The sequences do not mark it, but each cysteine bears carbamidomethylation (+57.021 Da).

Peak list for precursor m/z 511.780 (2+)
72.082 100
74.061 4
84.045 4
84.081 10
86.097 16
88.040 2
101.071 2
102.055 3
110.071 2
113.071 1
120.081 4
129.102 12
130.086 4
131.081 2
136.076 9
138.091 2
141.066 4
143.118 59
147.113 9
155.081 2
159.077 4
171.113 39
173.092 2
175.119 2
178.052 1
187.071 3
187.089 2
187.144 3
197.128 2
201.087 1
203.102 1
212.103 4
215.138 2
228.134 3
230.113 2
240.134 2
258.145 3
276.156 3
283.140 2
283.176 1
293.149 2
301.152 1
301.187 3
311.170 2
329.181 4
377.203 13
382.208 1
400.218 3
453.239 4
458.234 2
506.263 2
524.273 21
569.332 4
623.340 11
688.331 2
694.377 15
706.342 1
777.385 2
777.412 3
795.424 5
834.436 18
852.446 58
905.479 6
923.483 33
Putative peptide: VAGTAVFTEK (firm)
Mods: none
Calculated mass: 1021.5444 Da
Explained intensity: 87%
Precursor neutral mass: 1021.545 Da
Fragment matches: 72.082 imm(V), 74.061 imm(T), 84.045 imm(E-18), 84.081 imm(K-17), 102.055 imm(E), 120.081 imm(F), 129.102 y1-18, 130.086 y1-17, 131.081 int GT-28, 141.066 int GT-18, 143.118 a2, 147.113 y1, 155.081 int TA-18, 159.077 int GT, 171.113 b2, 173.092 int TA, 212.103 int AGT-18, 228.134 b3, 230.113 int AGT, 258.145 y2-18, 276.156 y2, 301.152 int AGTA, 301.187 a4, 311.170 b4-18, 329.181 b4, 377.203 y3, 382.208 b5-18, 400.218 b5, 453.239 y9-18^2, 506.263 y4-18, 524.273 y4, 623.340 y5, 694.377 y6, 777.412 y7-18, 795.424 y7, 834.436 y8-18, 852.446 y8, 905.479 y9-18, 923.483 y9

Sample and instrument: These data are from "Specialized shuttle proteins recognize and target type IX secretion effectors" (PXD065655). The biological material was derived from Flavobacterium johnsoniae. The study asks which PorP/SprF-like shuttle proteins recognize Type B C-terminal domains (CTDs) of type IX secretion substrates in Flavobacterium johnsoniae. Strains producing sfGFP fused to various CTDs, or periplasmic sfGFP as a control, were cross-linked and anti-GFP pull-downs were analysed by label-free quantitative proteomics, with three biological replicates each injected three times. Sample details: strain: CJ1827 (streptomycin-resistant derivative of ATCC 17061); material: cell lysate; medium: Casitone Yeast Extract (CYE); extract: anti-GFP co-immunoprecipitation after DSSO cross-linking. The digestion used trypsin. Data were collected on Q Exactive Plus. Processing: isotope clusters collapsed and converted to charge 1; other peaks left as measured.